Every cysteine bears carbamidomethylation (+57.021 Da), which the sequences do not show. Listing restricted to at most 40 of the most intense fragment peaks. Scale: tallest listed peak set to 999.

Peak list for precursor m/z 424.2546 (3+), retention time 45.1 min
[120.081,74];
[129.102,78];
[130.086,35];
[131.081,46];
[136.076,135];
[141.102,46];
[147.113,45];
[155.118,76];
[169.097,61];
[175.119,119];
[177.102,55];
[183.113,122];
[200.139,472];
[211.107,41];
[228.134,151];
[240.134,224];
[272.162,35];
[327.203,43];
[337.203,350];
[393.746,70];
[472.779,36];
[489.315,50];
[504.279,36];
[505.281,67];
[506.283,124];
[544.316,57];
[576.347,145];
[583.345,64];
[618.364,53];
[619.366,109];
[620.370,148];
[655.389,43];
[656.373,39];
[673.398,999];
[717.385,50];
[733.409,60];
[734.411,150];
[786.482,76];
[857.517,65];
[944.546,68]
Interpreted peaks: 175.119 y1, 200.139 a2, 211.107 b2-NH3, 228.134 b2, 272.162 int SAL, 327.203 b3, 337.203 y6^2, 393.746 y7^2, 472.779 y9^2, 489.315 y4, 576.347 y5, 655.389 y6-H2O, 656.373 y6-NH3, 673.398 y6, 786.482 y7, 857.517 y8, 944.546 y9
Potential peptides:
1. NLVSALPSSVKR: 99%
PTMs: none; Elemental formula: C55H99N17O17; Bond coverage: 8 of 11; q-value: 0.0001; Organism: Pisum sativum; Measured neutral mass: 1269.742 Da; Order taken from the database: N1-L2, S9-K11

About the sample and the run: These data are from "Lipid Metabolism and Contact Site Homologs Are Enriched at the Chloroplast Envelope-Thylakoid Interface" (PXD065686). The sample analysed here came from Lathyrus oleraceus. Experimental condition: material: chloroplast membrane fraction; extract: sucrose gradient membrane fraction, in-gel tryptic digest. Digestion enzyme: trypsin. Data acquired on Orbitrap Eclipse.